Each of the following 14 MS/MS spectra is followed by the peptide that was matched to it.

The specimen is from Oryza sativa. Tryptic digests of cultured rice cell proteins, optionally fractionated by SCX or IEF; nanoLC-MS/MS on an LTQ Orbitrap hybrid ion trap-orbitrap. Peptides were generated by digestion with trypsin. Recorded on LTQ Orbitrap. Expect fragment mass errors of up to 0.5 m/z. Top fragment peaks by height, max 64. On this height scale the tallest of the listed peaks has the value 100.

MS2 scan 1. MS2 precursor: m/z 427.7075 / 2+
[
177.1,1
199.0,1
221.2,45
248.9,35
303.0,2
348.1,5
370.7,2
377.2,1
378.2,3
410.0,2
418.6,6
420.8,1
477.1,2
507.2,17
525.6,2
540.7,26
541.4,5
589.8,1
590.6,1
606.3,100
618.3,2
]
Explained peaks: y(3) +AC[Carbamidomethyl]K = 378.2, y(4) +E = 507.2, y(5) +V = 606.3, b(2) +TF = 248.9, b(3) +V = 348.1, a(2) = 221.2, precursor-H2O 2+ = 418.6
Possible identities: {"TFVEAC[Carbamidomethyl]K": "98%"}
Modifications: carbamidomethylation on C6
Monoisotopic mass: 853.4004 Da
Precursor mass error: +0.1 ppm
Protein: Os02g0100300 protein (Os02g0100300, Q67IX4)

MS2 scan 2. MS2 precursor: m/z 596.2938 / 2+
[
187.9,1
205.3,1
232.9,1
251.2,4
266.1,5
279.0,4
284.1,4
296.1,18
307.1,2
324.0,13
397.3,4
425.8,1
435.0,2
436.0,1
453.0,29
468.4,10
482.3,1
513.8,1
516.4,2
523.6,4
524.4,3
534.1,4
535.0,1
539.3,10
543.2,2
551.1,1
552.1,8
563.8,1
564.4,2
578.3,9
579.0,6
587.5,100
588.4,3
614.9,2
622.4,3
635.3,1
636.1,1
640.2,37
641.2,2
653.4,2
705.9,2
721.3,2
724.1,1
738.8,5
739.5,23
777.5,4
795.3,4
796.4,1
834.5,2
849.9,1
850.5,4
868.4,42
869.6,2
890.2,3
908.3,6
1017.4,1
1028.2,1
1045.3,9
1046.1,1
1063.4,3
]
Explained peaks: y(2) +HK = 284.1, y(3) +L = 397.3, y(4) +A = 468.4, y(5) +A = 539.3, y(6) +T = 640.2, y(7) +V = 739.5, y(8) +E = 868.4, b(2) +C[Carbamidomethyl]Y = 324.0, b(3) +E = 453.0, b(4) +V = 552.1, b(7) +TAA = 795.3, b(8) +L = 908.3, b(9) +H = 1045.3, y(2)-H2O = 266.1, y(6)-H2O = 622.4, y(8)-H2O = 850.5, b(3)-H2O = 435.0, b(4)-H2O = 534.1, a(2) = 296.1, precursor-H2O 2+ = 587.5, b(4)-H2O isotope = 535.0, y(6) isotope = 641.2, b(7) isotope = 796.4
Possible identities: {"C[Carbamidomethyl]YEVTAALHK": "99%"}
Modifications: carbamidomethylation on C1
Monoisotopic mass: 1190.5754 Da
Precursor mass error: -2.0 ppm
Protein: Expressed protein (LOC_Os03g44520, Q0DQ02)

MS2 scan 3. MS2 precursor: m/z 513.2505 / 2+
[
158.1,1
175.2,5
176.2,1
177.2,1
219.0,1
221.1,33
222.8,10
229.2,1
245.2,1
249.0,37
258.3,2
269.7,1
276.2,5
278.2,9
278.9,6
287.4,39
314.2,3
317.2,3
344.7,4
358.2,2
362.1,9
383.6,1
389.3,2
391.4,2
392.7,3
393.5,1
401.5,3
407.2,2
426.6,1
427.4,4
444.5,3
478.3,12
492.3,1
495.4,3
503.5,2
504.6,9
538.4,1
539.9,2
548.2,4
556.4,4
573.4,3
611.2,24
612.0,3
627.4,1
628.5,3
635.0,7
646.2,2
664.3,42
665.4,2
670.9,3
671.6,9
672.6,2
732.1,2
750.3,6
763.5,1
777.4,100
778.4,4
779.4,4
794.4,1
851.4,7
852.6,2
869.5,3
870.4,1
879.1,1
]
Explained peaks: y(2) +EK = 276.2, y(4) +SD = 478.3, y(5) +W = 664.3, y(6) +L = 777.4, b(2) +TF = 249.0, b(3) +L = 362.1, b(4) +W = 548.2, b(6) +SD = 750.3, a(2) = 221.1, a(7) = 851.4, y(5) isotope = 665.4, y(6) isotope = 778.4
Possible identities: {"TFLWSDEK": "99%"}
Modifications: none
Monoisotopic mass: 1024.4866 Da
Precursor mass error: -0.1 ppm
Protein: Acetyl-CoA carboxylase 2 (ACC2, B9FK36)

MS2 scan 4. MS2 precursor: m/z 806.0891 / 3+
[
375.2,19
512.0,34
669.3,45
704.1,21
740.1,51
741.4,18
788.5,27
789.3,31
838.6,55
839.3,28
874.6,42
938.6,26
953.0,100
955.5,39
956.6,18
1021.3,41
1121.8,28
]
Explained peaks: y(3) +EAR = 375.2, y(5) +YM = 669.3, y(7) +VA = 839.3, y(8) +V = 938.6, y(19) 2+ = 953.0, b(15) 2+ = 704.1, b(17) 2+ +AV = 789.3, b(18) 2+ +V = 838.6, b(19) 2+ +A = 874.6, b(21) 2+ +YM = 1021.3, b(23) 2+ +EA = 1121.8, y(6) or b(16) 2+ = 740.1
Possible identities: {"VVVDVPGNVSGVDVAAVVAYMEAR": "90%"}
Modifications: none
Monoisotopic mass: 2415.2468 Da
Precursor mass error: -0.5 ppm
Protein: Expressed protein (LOC_Os10g06690, Q7G6D8)

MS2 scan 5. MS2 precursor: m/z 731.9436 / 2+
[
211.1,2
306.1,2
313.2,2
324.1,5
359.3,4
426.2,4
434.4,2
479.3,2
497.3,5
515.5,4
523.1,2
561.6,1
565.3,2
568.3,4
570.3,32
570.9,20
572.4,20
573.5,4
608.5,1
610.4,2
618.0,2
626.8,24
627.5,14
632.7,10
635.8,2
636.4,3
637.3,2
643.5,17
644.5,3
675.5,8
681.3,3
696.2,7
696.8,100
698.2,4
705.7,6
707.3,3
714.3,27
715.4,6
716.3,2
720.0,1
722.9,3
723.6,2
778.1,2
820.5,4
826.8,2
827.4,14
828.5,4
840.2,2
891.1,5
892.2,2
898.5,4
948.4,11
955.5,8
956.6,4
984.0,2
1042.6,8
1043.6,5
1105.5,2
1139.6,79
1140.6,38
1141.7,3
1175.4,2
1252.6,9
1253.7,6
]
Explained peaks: y(6) = 572.4, y(7) +A = 643.5, y(8) +A = 714.3, y(9) +L = 827.4, y(10) +A = 898.5, y(11) +G = 955.5, y(12) +S = 1042.6, y(13) +P = 1139.6, y(13) 2+ = 570.3, y(14) +L = 1252.6, y(14) 2+ = 626.8, y(15) 2+ +P = 675.5, b(2) +LP = 211.1, b(3) +L = 324.1, b(6) +PSG = 565.3, b(7) +A = 636.4, b(9) +LA = 820.5, b(11) +AG = 948.4, y(5)-H2O = 497.3, b(3)-H2O = 306.1, precursor-H2O 2+ = 722.9, y(6) isotope = 573.5, y(7) isotope = 644.5, y(8) isotope = 715.4, y(9) isotope = 828.5, y(11) isotope = 956.6, y(12) isotope = 1043.6, y(13) isotope = 1140.6, y(14) isotope = 1253.7
Possible identities: {"LPLPSGALAAGGVALR": "99%"}
Modifications: none
Monoisotopic mass: 1461.8667 Da
Precursor mass error: +4.0 ppm
Protein: Os01g0937100 protein (Os01g0937100, Q8S1V0)

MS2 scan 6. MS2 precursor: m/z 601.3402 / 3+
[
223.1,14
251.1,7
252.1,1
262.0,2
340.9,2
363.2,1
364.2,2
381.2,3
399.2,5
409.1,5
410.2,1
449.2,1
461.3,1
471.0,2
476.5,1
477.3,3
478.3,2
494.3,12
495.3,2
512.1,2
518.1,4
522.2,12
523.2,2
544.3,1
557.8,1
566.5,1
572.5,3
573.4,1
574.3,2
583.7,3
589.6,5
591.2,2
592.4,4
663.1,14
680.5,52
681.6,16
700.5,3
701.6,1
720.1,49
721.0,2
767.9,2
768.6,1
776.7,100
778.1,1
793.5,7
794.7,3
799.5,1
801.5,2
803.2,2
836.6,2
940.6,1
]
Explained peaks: y(6) = 700.5, y(12) 2+ = 663.1, y(13) 2+ +N = 720.1, y(14) 2+ +L = 776.7, b(2) +SY = 251.1, b(3) +L = 364.2, b(5)-NH3 = 574.3, a(2) = 223.1, y(6) isotope = 701.6
Possible identities: {"SYLNLPSEVVPNTLKK": "90%"}
Modifications: none
Monoisotopic mass: 1800.9985 Da
Precursor mass error: +0.1 ppm
Protein: 40S ribosomal protein S10 (Os01g0962600, A3A1S7)

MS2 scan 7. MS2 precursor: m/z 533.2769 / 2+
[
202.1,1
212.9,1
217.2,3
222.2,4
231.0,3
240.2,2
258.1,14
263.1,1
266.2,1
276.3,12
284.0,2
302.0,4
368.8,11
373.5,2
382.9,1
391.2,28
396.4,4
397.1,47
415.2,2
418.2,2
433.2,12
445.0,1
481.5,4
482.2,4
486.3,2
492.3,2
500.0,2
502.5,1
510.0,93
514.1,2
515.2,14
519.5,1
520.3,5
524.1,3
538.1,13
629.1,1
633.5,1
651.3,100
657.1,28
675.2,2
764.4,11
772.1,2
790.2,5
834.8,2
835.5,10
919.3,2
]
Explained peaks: y(2) +EK = 276.3, y(3) +D = 391.2, y(4) +F = 538.1, y(5) +L = 651.3, y(6) +L = 764.4, y(7) +A = 835.5, b(2) +ET = 231.0, b(3) +A = 302.0, b(4) +L = 415.2, b(6) +LF = 675.2, b(7) +D = 790.2, y(2)-H2O = 258.1, y(4)-H2O = 520.3, b(4)-H2O = 397.1, b(6)-H2O = 657.1, b(7)-H2O = 772.1
Possible identities: {"ETALLFDEK": "99%"}
Modifications: none
Monoisotopic mass: 1064.5390 Da
Precursor mass error: +0.2 ppm
Protein: Aminopeptidase M1-A (Os02g0218200, Q6Z6L4)

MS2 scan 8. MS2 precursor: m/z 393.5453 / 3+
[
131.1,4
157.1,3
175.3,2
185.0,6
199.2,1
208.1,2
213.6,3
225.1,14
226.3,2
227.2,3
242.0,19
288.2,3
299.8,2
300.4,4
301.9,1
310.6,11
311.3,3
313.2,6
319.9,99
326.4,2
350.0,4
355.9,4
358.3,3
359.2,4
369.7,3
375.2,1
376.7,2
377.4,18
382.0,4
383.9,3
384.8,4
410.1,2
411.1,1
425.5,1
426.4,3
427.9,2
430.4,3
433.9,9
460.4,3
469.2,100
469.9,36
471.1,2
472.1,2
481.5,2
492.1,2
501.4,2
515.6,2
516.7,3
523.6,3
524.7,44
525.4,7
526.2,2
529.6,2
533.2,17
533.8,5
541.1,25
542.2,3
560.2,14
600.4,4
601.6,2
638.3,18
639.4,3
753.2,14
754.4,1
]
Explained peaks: y(8) 2+ = 433.9, y(9) 2+ +A = 469.2, y(10) 2+ +Q = 533.2, b(2) +IQ = 242.0, b(10) 2+ = 516.7, b(6)-H2O 2+ or y(6)-H2O 2+ = 310.6, y(6) 2+ or b(6) 2+ = 319.9, y(7) 2+ or b(7) 2+ = 377.4, y(10)-H2O 2+ or y(10)-NH3 2+ = 524.7, y(5) or b(5) = 541.1, y(6) or b(6) = 638.3, y(7) or b(7) = 753.2
Possible identities: {"IQALDPDHAAK": "99%"}
Modifications: none
Monoisotopic mass: 1177.6091 Da
Precursor mass error: +4.2 ppm

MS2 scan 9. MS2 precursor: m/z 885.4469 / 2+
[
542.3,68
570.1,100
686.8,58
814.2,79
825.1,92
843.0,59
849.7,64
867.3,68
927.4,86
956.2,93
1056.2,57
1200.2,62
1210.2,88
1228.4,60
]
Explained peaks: y(4) = 570.1, y(6) +DE = 814.2, y(7) +L = 927.4, y(8) +E = 1056.2, y(10) +AT = 1228.4, b(8) = 843.0, b(9) +L = 956.2, b(11) +DE = 1200.2, b(8)-H2O = 825.1
Possible identities: {"DLAEIATELDEYFLK": "90%"}
Modifications: none
Monoisotopic mass: 1768.8771 Da
Precursor mass error: +1.2 ppm

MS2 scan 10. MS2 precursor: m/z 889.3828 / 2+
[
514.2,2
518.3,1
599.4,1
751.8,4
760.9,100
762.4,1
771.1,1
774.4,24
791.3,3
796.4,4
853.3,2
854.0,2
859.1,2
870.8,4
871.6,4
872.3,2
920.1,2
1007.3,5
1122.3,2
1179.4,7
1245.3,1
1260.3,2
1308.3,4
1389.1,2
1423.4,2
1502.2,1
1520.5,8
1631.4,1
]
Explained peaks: y(6) = 791.3, y(8) +SE = 1007.3, y(10) +GD = 1179.4, y(11) +E = 1308.3, y(13) +PD = 1520.5, y(13) 2+ = 760.9, y(14) 2+ +A = 796.4, b(7) = 771.1, b(11) = 1260.3, b(14) +ELE = 1631.4, y(6)-NH3 = 774.4
Possible identities: {"WAPDEGDSEC[Carbamidomethyl]IELEK": "99%"}
Modifications: carbamidomethylation on C10
Monoisotopic mass: 1776.7512 Da
Precursor mass error: -0.1 ppm

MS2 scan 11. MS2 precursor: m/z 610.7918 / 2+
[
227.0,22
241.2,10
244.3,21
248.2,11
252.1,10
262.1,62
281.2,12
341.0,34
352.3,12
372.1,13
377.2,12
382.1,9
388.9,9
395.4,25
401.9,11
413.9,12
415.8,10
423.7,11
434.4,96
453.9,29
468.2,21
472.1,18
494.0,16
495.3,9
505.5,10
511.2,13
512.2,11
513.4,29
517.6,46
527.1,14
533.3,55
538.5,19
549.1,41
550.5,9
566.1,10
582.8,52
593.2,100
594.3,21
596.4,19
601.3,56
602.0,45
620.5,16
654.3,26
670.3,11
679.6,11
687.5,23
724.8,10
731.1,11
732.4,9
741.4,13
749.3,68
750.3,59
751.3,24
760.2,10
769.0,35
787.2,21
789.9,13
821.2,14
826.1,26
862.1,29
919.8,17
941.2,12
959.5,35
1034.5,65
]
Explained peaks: y(2) +SR = 262.1, y(3) +D = 377.2, y(4) +G = 434.4, y(5) +V = 533.3, y(7) +ES = 749.3, y(10) +DGL = 1034.5, y(10) 2+ = 517.6, b(5) = 472.1, b(6) +E = 601.3, b(10) = 959.5, y(7)-NH3 = 732.4, b(7)-H2O = 670.3, precursor-H2O 2+ = 602.0
Possible identities: {"SVDGLESVGDSR": "99%"}
Modifications: none
Monoisotopic mass: 1219.5681 Da
Precursor mass error: +0.8 ppm
Protein: GYF domain-containing protein (OsJ_23024, Q6ZE11)

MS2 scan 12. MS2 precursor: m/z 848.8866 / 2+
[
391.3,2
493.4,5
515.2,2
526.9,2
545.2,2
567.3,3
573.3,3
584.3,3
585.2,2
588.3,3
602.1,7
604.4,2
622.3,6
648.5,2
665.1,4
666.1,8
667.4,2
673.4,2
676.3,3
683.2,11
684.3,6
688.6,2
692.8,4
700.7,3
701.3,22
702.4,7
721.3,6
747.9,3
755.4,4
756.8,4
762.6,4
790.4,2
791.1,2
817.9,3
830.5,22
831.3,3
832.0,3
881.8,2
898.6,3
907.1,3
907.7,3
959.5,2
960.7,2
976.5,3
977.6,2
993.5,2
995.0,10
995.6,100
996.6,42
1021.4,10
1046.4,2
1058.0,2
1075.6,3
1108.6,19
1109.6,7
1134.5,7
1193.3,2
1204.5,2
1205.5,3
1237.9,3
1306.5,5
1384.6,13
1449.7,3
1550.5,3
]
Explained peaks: y(5) = 622.3, y(6) +V = 721.3, y(8) +NW = 1021.4, y(9) +L = 1134.5, y(10) +A = 1205.5, b(7) = 676.3, b(8) +N = 790.4, b(9) +W = 976.5, b(10) +V = 1075.6, b(11) +E = 1204.5, b(13) +NM = 1449.7, b(14) +T = 1550.5, b(6)-H2O = 545.2, b(9)-NH3 = 959.5
Possible identities: {"GDMTSALNWVENMTK": "90%"}
Modifications: none
Monoisotopic mass: 1695.7596 Da
Precursor mass error: -0.6 ppm
Protein: Os01g0301000 protein (Os01g0301000, Q5JL31)

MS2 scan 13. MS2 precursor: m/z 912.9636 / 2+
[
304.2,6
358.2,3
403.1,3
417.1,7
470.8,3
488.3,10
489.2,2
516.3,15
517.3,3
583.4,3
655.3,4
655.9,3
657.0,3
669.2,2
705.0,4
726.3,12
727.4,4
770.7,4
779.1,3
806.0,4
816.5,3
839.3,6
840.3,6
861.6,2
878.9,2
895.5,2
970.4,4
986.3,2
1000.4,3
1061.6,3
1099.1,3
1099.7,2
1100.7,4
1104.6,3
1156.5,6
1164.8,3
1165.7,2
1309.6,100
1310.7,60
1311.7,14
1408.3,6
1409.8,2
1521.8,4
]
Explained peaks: y(5) = 669.2, y(6) +G = 726.3, y(7) +L = 839.3, y(8) +M = 970.4, y(11) +PEL = 1309.6, y(11) 2+ = 655.3, y(12) 2+ +V = 705.0, b(4) = 417.1, b(5) +V = 516.3, b(10) = 1099.7, b(11) +G = 1156.5, a(5) = 488.3, b(5) isotope = 517.3, y(6) isotope = 727.4, y(11) isotope = 1310.7
Possible identities: {"FGVLVPELMLGSYDER": "99%"}
Modifications: none
Monoisotopic mass: 1823.9128 Da
Precursor mass error: -0.1 ppm

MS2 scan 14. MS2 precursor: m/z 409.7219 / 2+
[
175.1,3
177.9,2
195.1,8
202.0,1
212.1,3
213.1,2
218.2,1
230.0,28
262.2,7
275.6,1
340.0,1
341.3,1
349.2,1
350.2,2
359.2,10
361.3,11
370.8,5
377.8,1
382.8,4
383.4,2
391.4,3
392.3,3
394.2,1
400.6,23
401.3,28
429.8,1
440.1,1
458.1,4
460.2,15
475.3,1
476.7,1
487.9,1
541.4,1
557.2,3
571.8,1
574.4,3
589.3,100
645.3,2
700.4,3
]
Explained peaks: y(3) +VSR = 361.3, y(4) +V = 460.2, b(4) = 359.2, b(5) +V = 458.1, precursor-H2O 2+ = 400.6
Possible identities: {"SSSPVVSR": "95%"}
Modifications: none
Monoisotopic mass: 817.4294 Da
Precursor mass error: -0.2 ppm
Protein: Uncharacterized protein (OJ1031_C12.25, Q6H5Q9)